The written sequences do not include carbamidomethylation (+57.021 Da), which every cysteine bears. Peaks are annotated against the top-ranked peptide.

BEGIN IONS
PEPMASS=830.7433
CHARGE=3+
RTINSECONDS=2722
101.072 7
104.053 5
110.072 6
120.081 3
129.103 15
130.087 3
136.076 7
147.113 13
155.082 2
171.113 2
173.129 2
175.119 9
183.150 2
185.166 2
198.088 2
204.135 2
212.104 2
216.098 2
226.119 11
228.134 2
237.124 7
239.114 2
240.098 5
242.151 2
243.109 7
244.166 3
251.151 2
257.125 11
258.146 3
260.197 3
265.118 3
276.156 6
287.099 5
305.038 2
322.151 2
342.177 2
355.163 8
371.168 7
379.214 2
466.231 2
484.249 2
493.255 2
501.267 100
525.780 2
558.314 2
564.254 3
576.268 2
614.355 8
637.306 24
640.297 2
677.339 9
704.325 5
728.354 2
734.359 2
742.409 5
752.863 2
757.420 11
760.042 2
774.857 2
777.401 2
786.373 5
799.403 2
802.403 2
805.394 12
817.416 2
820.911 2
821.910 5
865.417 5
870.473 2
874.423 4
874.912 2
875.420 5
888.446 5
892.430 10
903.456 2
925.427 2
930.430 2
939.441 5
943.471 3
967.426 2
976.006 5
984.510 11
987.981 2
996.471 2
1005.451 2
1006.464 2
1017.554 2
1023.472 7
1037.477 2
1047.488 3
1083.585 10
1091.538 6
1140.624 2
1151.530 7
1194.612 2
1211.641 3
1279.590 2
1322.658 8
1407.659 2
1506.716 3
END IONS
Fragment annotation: 147.113 y1; 276.156 y2; 501.267 y4; 614.355 y5; 742.409 y6; 870.473 y7; 984.510 y8; 1083.585 y9; 1211.641 y10; 322.151 b3; 564.254 b6; 677.339 b7; 734.359 b8; 805.394 b9; 892.430 b10; 1023.472 b11; 1151.530 b12; 576.268 b12++; 1279.590 b13; 640.297 b13++; 1407.659 b14; 704.325 b14++; 1506.716 b15; 874.912 b17++; 129.103 y1-H2O; 130.087 y1-NH3; 258.146 y2-H2O; 1194.612 y10-NH3; 874.423 b10-H2O; 1005.451 b11-H2O; 930.430 b18-NH3++; 777.401 a9; 171.113 internal-LG; 198.088 internal-GAS-H2O; 216.098 internal-GAS; 226.119 internal-PQ; 228.134 internal-QV; 242.151 internal-QI; 243.109 internal-NQ; 257.125 internal-QQ; 342.177 internal-QVN; 355.163 internal-PQE; 371.168 internal-NQQ; 484.249 internal-QQQV; 101.072 Imm-Q; 104.053 Imm-M; 110.072 Imm-H
Likeliest peptide: SPHGNALGASMQQQVNQQIPQEK
Confidence: 99%
Matched intensity: 63% | Backbone bonds with an ion: 17 of 22 | Protein: ATP-dependent clpX-like chaperone, mitochondrial (CLPX, O76031) | Order not shown by the fragments: S1-H3, G4-A6, P20-Q21

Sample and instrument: Sample organism: Homo sapiens. Sample conditions: material: kidney tissue; method: LC-MS/MS, Q Exactive HF. Fragmentation used: HCD.